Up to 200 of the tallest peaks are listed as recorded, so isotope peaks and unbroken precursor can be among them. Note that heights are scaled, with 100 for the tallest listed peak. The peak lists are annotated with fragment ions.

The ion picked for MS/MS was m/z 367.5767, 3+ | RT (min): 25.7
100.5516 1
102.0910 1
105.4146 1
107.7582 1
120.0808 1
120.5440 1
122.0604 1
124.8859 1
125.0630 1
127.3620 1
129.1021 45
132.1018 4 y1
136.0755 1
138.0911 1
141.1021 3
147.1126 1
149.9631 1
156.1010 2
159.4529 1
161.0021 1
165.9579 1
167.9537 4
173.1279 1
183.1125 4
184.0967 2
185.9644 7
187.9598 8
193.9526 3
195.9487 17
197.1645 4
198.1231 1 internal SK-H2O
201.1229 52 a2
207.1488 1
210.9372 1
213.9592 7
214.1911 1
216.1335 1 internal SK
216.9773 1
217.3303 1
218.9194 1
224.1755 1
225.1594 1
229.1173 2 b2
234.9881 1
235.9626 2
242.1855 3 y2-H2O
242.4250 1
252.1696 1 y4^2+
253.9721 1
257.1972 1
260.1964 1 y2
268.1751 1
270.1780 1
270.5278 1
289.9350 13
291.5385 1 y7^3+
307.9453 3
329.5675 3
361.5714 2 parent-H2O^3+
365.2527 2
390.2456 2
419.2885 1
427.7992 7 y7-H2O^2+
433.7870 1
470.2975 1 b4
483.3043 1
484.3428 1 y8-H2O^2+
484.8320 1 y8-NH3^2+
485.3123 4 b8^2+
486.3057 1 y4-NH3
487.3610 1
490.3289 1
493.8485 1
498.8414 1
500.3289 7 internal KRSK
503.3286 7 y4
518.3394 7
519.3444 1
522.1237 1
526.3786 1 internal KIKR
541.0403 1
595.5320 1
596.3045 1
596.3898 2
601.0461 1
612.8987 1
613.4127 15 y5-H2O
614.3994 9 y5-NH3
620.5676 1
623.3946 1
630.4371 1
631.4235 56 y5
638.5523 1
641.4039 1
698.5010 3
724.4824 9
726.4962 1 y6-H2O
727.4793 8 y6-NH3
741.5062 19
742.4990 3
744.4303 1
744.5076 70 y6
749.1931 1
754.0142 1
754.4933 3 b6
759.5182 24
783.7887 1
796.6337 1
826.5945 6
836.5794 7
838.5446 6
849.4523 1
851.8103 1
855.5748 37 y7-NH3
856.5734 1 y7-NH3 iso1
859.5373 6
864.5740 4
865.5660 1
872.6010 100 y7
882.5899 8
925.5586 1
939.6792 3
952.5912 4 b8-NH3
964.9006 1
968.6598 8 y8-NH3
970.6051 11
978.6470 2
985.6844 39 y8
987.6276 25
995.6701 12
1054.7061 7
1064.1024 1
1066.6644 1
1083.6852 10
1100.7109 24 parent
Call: DLKIKRSKL
Estimated confidence: 0.90
Close rivals: DLLKKSRKL, probability 0.10
More than one sequence is compatible with the scan.
Molecular formula: C49H93N15O13
Precursor mass error: +0.5 ppm
From protein: Activating signal cointegrator 1 complex subunit 3 (ASCC3, Q8N3C0)
Organism: Homo sapiens
Neutral mass: 1099.708 Da
Order taken from the database: none

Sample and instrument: The specimen is from Homo sapiens. Recorded for this sample: strain: C8166; material: T cell line cells; treatment: HIV-1 IIIB infection; extract: HLA class I-bound peptides (W6/32 immunoprecipitation). Enzyme field: none; sample not digested. Instrument of acquisition: Orbitrap Fusion Lumos.